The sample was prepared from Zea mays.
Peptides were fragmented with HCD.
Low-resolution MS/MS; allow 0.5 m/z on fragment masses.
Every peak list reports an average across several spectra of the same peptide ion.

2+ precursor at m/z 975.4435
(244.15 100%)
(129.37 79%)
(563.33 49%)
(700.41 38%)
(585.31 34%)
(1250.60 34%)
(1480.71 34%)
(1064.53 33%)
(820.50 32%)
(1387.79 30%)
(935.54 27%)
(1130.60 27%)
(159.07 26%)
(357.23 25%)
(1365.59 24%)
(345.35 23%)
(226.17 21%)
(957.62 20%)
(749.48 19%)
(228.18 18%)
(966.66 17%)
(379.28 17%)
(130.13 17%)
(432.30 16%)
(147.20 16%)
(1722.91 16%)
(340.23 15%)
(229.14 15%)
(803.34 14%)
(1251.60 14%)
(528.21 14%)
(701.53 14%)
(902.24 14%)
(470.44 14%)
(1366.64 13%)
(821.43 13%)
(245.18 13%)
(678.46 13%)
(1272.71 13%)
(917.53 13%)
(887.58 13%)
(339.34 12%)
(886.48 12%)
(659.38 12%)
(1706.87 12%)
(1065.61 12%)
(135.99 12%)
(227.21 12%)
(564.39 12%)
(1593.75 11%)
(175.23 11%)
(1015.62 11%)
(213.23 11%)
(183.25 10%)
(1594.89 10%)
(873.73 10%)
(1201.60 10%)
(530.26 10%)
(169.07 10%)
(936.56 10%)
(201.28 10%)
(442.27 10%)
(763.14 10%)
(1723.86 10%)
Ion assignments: {"y(1)": 147.20, "imm. W": 159.07, "y(2)-H2O": 226.17, "b(2)": 228.18, "y(2)": 244.15, "b(3)-H2O": 339.34, "b(3)-NH3": 340.23, "y(3)": 345.35, "b(3)": 357.23, "y(4)": 432.30, "a(4)": 442.27, "b(4)": 470.44, "y(5)": 563.33, "y(5) 13C": 564.39, "b(5)": 585.31, "y(6)": 678.46, "b(6)": 700.41, "b(6) 13C": 701.53, "y(7)": 749.48, "y(8)-NH3 or b(14)++": 803.34, "y(8)": 820.50, "y(8) 13C": 821.43, "b(7)": 886.48, "y(9)-H2O": 917.53, "y(9)": 935.54, "y(9) 13C": 936.56, "precursor-H2O++": 966.66, "b(8)": 1015.62, "y(10)": 1064.53, "y(10) 13C": 1065.61, "b(9)": 1130.60, "b(10)": 1201.60, "y(11)": 1250.60, "y(11) 13C": 1251.60, "b(11)": 1272.71, "y(12)": 1365.59, "y(12) 13C": 1366.64, "b(12)": 1387.79, "y(13)": 1480.71, "y(14)": 1593.75, "y(14) 13C": 1594.89, "b(15)": 1706.87, "y(15)": 1722.91, "y(15) 13C": 1723.86}
What it could be:
1. KVELDDWEDAADMSTPK	99%
Formula: C83H128N20O32S
Calculated mass: 1948.8724 Da
Explained intensity: 74%
Backbone bonds with an ion: 15 of 16
Order not shown by the fragments: K1-V2